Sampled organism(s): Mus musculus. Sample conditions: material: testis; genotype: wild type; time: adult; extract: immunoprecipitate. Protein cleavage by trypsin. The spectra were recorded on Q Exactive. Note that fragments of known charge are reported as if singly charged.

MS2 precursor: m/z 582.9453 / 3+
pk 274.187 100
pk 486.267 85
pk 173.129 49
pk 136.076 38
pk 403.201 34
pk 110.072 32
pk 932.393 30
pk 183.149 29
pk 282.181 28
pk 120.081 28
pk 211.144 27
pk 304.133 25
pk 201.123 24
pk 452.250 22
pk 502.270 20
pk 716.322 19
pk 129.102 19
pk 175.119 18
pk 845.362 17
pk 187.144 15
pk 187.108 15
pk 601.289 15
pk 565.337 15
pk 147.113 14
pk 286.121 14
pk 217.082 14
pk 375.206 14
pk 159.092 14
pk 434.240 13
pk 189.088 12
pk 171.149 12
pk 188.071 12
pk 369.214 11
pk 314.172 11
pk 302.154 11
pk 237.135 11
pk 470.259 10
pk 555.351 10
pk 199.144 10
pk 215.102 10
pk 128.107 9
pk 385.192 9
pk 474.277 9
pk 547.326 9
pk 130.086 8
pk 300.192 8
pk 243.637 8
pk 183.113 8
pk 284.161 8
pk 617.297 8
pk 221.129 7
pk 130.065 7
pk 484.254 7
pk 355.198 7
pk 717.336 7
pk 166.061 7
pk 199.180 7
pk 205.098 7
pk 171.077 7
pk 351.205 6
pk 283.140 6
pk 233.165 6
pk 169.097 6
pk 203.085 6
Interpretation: VTCVVVDVSEDDPDVR 99%
Modified residues: none | Chemical formula: C72H119N19O29S | Calculated mass: 1745.8142 Da | Explained intensity: 57% | Backbone bonds with an ion: 11 of 15 | From protein: MAb 110 heavy chain (HC, A0A0F7QZE4) | Taxon: Mus musculus | Neutral mass: 1745.814 Da
Fragment annotation:
pk 274.187 100 y2
pk 486.267 85 y4
pk 173.129 49 a2
pk 136.076 38 ?
pk 403.201 34 b4
pk 110.072 32 ?
pk 932.393 30 y8
pk 183.149 29 ?
pk 282.181 28 ?
pk 120.081 28 ?
pk 211.144 27 ?
pk 304.133 25 b3
pk 201.123 24 b2
pk 452.250 22 ?
pk 502.270 20 b5
pk 716.322 19 y6
pk 129.102 19 ?
pk 175.119 18 y1
pk 845.362 17 y7
pk 187.144 15 ?
pk 187.108 15 internal-VS
pk 601.289 15 y5
pk 565.337 15 ?
pk 147.113 14 ?
pk 286.121 14 b3-H2O
pk 217.082 14 internal-SE
pk 375.206 14 a4
pk 159.092 14 ?
pk 434.240 13 ?
pk 189.088 12 internal-SE-CO
pk 171.149 12 internal-VV-CO
pk 188.071 12 ?
pk 369.214 11 ?
pk 314.172 11 internal-VVD
pk 302.154 11 internal-CVV
pk 237.135 11 ?
pk 470.259 10 ?
pk 555.351 10 ?
pk 199.144 10 internal-VV
pk 215.102 10 internal-VD
pk 128.107 9 ?
pk 385.192 9 b4-H2O
pk 474.277 9 a5
pk 547.326 9 ?
pk 130.086 8 ?
pk 300.192 8 ?
pk 243.637 8 y4 2+
pk 183.113 8 b2-H2O
pk 284.161 8 ?
pk 617.297 8 ?
pk 221.129 7 ?
pk 130.065 7 ?
pk 484.254 7 b5-H2O
pk 355.198 7 ?
pk 717.336 7 ?
pk 166.061 7 ?
pk 199.180 7 ?
pk 205.098 7 ?
pk 171.077 7 ?
pk 351.205 6 ?
pk 283.140 6 ?
pk 233.165 6 ?
pk 169.097 6 internal-VS-H2O
pk 203.085 6 internal-CV